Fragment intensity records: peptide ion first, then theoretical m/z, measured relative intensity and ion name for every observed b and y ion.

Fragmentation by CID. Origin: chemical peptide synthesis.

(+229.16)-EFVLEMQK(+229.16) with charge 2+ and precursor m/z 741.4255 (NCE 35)
359.213		49 (b1)
376.276		40 (y1)
504.334		35 (y2)
506.281		70 (b2)
605.350		100 (b3)
635.375		93 (y3)
718.434		62 (b4)
764.417		66 (y4)
847.476		85 (b5)
877.501		100 (y5)
976.570		50 (y6)
978.517		27 (b6)
1106.575		26 (b7)
1123.638		61 (y7)

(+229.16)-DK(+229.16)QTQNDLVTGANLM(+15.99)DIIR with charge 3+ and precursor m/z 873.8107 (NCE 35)
345.197		7 (b1)
401.287		10 (y3)
516.314		3 (y4)
530.314		7 (b5²⁺)
587.335		7 (b6²⁺)
644.849		100 (b7²⁺)
663.349		3 (y5)
701.391		50 (b8²⁺)
702.455		37 (b2)
750.925		67 (b9²⁺)
801.449		20 (b10²⁺)
829.959		7 (b11²⁺)
830.514		17 (b3)
865.478		3 (b12²⁺)
890.476		7 (y7)
922.499		10 (b13²⁺)
961.514		7 (y8)
979.041		7 (b14²⁺)
1018.535		20 (y9)
1110.073		13 (b16²⁺)
1119.583		37 (y10)
1138.118		10 (y18²⁺)
1166.615		7 (b17²⁺)
1218.651		10 (y11)
1223.157		10 (b18²⁺)
1331.735		13 (y12)

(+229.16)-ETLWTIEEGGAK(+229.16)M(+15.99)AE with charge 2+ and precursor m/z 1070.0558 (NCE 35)
359.213		18 (b1)
460.260		30 (b2)
573.345		60 (b3)
690.848		2 (y11²⁺)
723.391		9 (y4)
759.424		67 (b4)
783.887		1 (y12²⁺)
794.428		6 (y5)
851.449		10 (y6)
860.472		59 (b5)
887.493		78 (b12²⁺)
890.953		4 (y14²⁺)
908.471		45 (y7)
961.011		25 (b13²⁺)
973.556		88 (b6)
996.529		56 (b14²⁺)
1102.598		100 (b7)
1166.556		39 (y9)
1231.641		63 (b8)
1279.640		24 (y10)
1288.662		16 (b9)
1345.684		11 (b10)
1380.688		41 (y11)
1416.721		16 (b11)
1566.767		24 (y12)
1679.851		5 (y13)
1773.979		2 (b12)
1780.899		8 (y14)
1921.014		9 (b13)

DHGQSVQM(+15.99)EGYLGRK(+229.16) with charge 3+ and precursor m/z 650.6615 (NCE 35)
253.093		18 (b2)
310.115		4 (b3)
351.745		1 (y4²⁺)
376.276		6 (y1)
433.276		3 (y5²⁺)
438.173		4 (b4)
461.787		10 (y6²⁺)
525.205		3 (b5)
526.309		4 (y7²⁺)
543.219		2 (b10²⁺)
589.398		3 (y3)
599.826		6 (y8²⁺)
624.274		41 (b6)
663.856		13 (y9²⁺)
681.293		6 (b12²⁺)
713.390		11 (y10²⁺)
752.332		2 (b7)
756.906		33 (y11²⁺)
787.854		2 (b14²⁺)
820.935		18 (y12²⁺)
849.446		100 (y13²⁺)
865.546		1 (y5)
922.567		1 (y6)
1028.410		2 (b9)

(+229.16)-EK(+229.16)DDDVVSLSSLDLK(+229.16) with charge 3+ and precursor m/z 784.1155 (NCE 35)
358.739		1 (b2²⁺)
359.213		4 (b1)
376.276		30 (y1)
416.252		22 (b3²⁺)
473.766		37 (b4²⁺)
489.360		52 (y2)
531.279		100 (b5²⁺)
580.814		39 (b6²⁺)
604.387		48 (y3)
630.348		66 (b7²⁺)
673.864		31 (b8²⁺)
702.911		5 (y11²⁺)
716.471		23 (b2)
717.471		26 (y4)
730.406		41 (b9²⁺)
760.424		6 (y12²⁺)
773.922		61 (b10²⁺)
804.503		35 (y5)
817.438		16 (b11²⁺)
831.498		3 (b3)
873.980		19 (b12²⁺)
891.535		53 (y6)
931.493		91 (b13²⁺)
946.525		4 (b4)
988.035		27 (b14²⁺)
996.567		3 (y14²⁺)
1004.619		13 (y7)
1061.552		20 (b5)
1091.651		24 (y8)
1160.620		5 (b6)
1190.719		7 (y9)
1259.688		6 (b7)
1289.788		10 (y10)
1346.720		3 (b8)
1404.815		6 (y11)
1519.842		3 (y12)
1546.836		2 (b10)

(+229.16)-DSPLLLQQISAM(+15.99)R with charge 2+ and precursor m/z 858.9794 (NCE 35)
345.197		100 (b1)
432.229		50 (b2)
755.450		100 (b5)
1372.762		50 (y12)

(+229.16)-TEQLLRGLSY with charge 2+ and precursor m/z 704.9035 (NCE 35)
269.113		7 (y2)
331.218		11 (b1)
460.260		24 (b2)
485.798		50 (b6²⁺)
514.309		13 (b7²⁺)
570.851		42 (b8²⁺)
588.319		28 (b3)
595.320		8 (y5)
614.367		100 (b9²⁺)
708.404		2 (y6)
814.487		23 (b5)
821.488		7 (y7)
949.547		25 (y8)
970.588		2 (b6)
1027.610		1 (b7)
1078.589		14 (y9)
1140.694		3 (b8)
1227.726		1 (b9)